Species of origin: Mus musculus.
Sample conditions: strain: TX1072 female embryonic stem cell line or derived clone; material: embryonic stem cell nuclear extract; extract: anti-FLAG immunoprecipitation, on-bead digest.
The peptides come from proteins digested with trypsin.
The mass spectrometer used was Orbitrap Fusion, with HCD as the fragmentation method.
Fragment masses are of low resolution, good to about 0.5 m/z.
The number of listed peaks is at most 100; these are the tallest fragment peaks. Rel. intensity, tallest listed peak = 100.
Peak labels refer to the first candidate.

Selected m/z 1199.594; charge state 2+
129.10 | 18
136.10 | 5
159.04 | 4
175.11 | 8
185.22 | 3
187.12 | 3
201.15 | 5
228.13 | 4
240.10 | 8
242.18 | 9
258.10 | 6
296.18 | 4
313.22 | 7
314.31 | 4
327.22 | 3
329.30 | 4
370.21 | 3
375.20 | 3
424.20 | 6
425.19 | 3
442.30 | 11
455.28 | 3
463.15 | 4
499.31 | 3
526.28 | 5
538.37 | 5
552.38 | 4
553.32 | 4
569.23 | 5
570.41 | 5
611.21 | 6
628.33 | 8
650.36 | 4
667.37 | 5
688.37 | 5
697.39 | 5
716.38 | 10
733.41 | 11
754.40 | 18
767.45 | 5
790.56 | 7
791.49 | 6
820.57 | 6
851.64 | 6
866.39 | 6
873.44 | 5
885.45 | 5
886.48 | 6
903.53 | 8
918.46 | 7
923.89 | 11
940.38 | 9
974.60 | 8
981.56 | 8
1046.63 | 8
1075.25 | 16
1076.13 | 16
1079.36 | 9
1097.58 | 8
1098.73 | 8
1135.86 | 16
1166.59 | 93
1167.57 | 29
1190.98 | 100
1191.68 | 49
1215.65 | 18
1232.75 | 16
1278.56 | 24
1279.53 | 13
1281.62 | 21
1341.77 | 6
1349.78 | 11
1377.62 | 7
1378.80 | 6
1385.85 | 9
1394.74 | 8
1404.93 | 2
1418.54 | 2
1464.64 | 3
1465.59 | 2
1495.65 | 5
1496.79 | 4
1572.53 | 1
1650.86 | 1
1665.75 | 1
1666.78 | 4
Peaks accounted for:
175.11: y1
375.20: y3
538.37: y4
667.37: y5
754.40: y6
940.38: y8
1166.59: y10
1281.62: y11
1394.74: y12
1495.65: y13
1665.75: y15
1079.36: y19^2
1135.86: y20^2
242.18: b2
313.22: b3
442.30: b4
733.41: b6
790.56: b7
903.53: b8
1232.75: b11
650.36: y5-NH3
1377.62: y12-NH3
296.18: b3-NH3
424.20: b4-H2O
552.38: b5-H2O
716.38: b6-NH3
885.45: b8-H2O
886.48: b8-NH3
1215.65: b11-NH3
1190.98: parent-H2O^2
136.10: immonium Y
1167.57: y10 13C
1378.80: y12-NH3 13C
1496.79: y13 13C
ID: QLAEKYGLTLDPEADSEYLSR
Match confidence: high
Mods: none
Protein match: Supervillin (Svil, Q8K4L3)
Location: 110-130
Species: Mus musculus
Neutral mass: 2397.173 Da